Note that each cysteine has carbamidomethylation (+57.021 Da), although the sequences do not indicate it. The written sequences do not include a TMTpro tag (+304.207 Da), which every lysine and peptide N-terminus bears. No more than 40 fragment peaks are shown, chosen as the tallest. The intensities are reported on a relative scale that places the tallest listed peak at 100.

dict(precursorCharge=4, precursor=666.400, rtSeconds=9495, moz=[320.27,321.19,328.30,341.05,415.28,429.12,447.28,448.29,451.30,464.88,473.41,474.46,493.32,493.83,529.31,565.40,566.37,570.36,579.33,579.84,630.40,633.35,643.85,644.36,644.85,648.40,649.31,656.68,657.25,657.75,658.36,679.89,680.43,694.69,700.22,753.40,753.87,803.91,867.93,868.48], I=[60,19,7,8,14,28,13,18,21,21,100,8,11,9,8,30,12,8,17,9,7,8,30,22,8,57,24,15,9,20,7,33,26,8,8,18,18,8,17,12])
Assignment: AQLVLVGATFPEGVGQLLNK (90%)
Modifications: only the fixed ones | Molecular formula: C110[13C]14H206N26[15N]4O33 | Backbone bonds with an ion: 6 of 19 | Organism: Homo sapiens | Observed mass: 2661.571 Da | Residues whose order the peaks leave open: A1-V6, G7-A8, P11-L18
Annotated peaks: 451.30 -> y1 | 565.40 -> y2 | 566.37 -> y2 13C | 643.85 -> b10-H2O++ | 679.89 -> y10++ | 753.40 -> y11++ | 803.91 -> y12++ | 867.93 -> y14++

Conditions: The biological source of the sample is Homo sapiens. Conditions of this sample: strain: Ramos; material: cells; extract: streptavidin enrichment of probe-labelled proteins (protein-directed ABPP); method: TMT multiplex, MS3, Orbitrap; multiplexed conditions: DMSO or competitors FWG-1A, FWG-1B, FWG-2A, FWG-2B (50 µM, 3 h) followed by alkyne probes FWG-3A, FWG-3B, FWG-4A, FWG-4B (10 µM, 1 h); fraction: 01. For digestion, trypsin was used. Spectra were acquired by CID fragmentation. Fragment masses are of low resolution, good to about 0.5 m/z.